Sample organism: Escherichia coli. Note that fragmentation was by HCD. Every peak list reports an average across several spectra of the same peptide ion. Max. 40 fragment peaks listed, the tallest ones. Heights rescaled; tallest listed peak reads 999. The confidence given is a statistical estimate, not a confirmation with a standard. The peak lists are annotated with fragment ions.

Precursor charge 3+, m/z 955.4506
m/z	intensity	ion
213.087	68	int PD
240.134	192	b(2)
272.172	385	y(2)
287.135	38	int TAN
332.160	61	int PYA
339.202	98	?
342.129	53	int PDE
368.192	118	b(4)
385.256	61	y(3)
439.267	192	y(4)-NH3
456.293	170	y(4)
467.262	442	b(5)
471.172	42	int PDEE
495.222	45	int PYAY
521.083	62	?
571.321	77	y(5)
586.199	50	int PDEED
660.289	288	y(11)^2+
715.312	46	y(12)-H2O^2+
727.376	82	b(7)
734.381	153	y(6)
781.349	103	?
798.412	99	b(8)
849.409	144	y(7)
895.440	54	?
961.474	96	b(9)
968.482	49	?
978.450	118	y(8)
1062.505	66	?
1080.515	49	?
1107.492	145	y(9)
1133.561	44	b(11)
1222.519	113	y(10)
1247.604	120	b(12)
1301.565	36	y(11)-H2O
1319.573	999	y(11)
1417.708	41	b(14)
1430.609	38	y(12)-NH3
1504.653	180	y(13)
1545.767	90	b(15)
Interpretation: Q(pyro)KGAVPYAYTANLGQPDEEDYDAIPR (confidence 99%)
Mods: cyclisation to pyroglutamate on Q1 | Chemical formula: C127H186N32O44 | Calculated monoisotopic mass: 2863.3301 Da | Share of listed intensity explained: 91% | Source protein: Argininosuccinate synthase (argG, P0A6E4)